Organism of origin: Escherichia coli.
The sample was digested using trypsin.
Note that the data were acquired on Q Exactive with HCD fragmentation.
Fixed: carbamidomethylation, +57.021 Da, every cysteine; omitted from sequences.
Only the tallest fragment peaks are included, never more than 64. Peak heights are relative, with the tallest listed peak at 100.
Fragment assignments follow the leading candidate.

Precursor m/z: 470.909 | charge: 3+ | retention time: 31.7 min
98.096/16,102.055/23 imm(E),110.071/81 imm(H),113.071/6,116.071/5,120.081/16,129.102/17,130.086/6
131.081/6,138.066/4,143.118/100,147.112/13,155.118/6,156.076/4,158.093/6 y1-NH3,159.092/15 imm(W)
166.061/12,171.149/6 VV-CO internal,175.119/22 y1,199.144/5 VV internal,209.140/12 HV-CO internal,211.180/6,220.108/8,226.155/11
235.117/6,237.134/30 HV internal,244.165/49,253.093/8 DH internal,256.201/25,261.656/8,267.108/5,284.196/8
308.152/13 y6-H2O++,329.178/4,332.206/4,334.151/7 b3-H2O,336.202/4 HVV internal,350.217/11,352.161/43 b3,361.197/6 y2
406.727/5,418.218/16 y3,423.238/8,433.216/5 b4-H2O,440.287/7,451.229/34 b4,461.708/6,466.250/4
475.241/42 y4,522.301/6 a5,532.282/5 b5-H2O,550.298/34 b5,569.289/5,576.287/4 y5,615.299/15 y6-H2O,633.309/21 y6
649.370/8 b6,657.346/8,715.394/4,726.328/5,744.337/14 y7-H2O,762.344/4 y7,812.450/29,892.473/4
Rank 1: VDHVVVEGTGGWR [98%]
Chemical formula: C62H95N19O19; Theoretical neutral mass: 1409.7052 Da; Share of listed intensity explained: 53%; Bond coverage: 10 of 12; From protein: ATP-dependent dethiobiotin synthetase BioD 2 (bioD2, P0A6F0); Position in protein: 106-118; Species: Escherichia coli; Order not fixed by the main ion series: V1-H3